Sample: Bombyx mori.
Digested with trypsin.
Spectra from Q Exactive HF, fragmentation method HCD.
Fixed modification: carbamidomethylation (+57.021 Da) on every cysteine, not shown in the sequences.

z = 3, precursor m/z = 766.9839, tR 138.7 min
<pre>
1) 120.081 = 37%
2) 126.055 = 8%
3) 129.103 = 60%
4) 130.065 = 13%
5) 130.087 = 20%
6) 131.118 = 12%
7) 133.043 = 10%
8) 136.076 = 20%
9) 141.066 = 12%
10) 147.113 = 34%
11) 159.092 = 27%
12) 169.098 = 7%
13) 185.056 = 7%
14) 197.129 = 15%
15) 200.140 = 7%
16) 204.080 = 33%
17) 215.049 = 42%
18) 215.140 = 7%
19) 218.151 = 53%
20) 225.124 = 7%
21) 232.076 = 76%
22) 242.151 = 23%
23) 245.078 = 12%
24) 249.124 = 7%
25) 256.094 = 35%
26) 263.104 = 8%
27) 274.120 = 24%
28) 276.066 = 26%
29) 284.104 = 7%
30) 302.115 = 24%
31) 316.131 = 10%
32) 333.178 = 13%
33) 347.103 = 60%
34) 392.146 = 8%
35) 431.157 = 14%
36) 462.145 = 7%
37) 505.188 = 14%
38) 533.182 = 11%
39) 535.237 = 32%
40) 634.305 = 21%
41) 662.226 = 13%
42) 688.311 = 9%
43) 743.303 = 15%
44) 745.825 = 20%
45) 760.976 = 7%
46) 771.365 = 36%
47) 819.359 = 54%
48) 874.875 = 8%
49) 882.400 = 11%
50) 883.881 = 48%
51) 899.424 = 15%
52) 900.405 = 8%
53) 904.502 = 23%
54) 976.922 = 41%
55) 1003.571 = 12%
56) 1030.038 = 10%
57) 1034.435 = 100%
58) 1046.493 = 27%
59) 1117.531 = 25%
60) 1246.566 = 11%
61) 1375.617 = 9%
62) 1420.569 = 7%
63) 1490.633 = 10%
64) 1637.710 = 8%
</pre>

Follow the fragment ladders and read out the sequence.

The precursor at m/z 766.9839 with charge 3+ has a neutral mass of 2297.930 Da.

y ions read from the C-terminal end; the starting point is water plus a proton (19.018):
y1 147.113: +128.095 = K
y2 218.151: +71.038 = A
y3 333.178: +115.027 = D
y5 535.237: +202.059 = a gap that could be A + M, or D + S
y6 634.305: +99.068 = V
y7 771.365: +137.060 = H
y8 899.424: +128.059 = Q
y9 1046.493: +147.069 = F
y10 1117.531: +71.038 = A
y11 1246.566: +129.035 = E
y12 1375.617: +129.051 = E
y13 1490.633: +115.016 = D
y14 1637.710: +147.077 = F
MH+ exceeds the last y ion by 661.23, corresponding to a stretch of undetermined residues

b series from the N-terminal end, starting value H+ (1.007):
b2 232.076: +231.069 = a gap that could be A + C(+57.02)
b3 347.103: +115.027 = D
b4 533.182: +186.079 = W
b5 662.226: +129.044 = E

These singly charged ions give only part of the sequence: [gap 231.069]DWEFDEEAFQHV[gap 202.059]DAK.

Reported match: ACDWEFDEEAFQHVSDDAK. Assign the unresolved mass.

231.069: AC(cam), 231.068 by calculation
202.059: SD, 202.059 by calculation
Its calculated mass is 2297.917 Da, and the precursor gives 2297.930.

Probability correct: 0.99
Annotation:
- 147.113: y1
- 218.151: y2
- 333.178: y3
- 535.237: y5
- 634.305: y6
- 771.365: y7
- 899.424: y8
- 1046.493: y9
- 1117.531: y10
- 1246.566: y11
- 1375.617: y12
- 688.311: y12²⁺
- 1490.633: y13
- 745.825: y13²⁺
- 1637.710: y14
- 819.359: y14²⁺
- 883.881: y15²⁺
- 976.922: y16²⁺
- 1034.435: y17²⁺
- 743.303: y18³⁺
- 232.076: b2
- 347.103: b3
- 533.182: b4
- 662.226: b5
- 129.103: y1-H2O
- 130.087: y1-NH3
- 200.140: y2-H2O
- 882.400: y8-NH3
- 874.875: y15-H2O²⁺
- 204.080: a2
- 505.188: a4
- 760.976: precursor-H2O³⁺
- 245.078: int DE
- 263.104: int FD
- 274.120: int DW-CO
- 276.066: int CD
- 302.115: int DW
- 316.131: int WE
- 392.146: int EFD
- 431.157: int DWE
- 462.145: int CDW
- 120.081: immonium F
- 133.043: immonium C(cam)
- 159.092: immonium W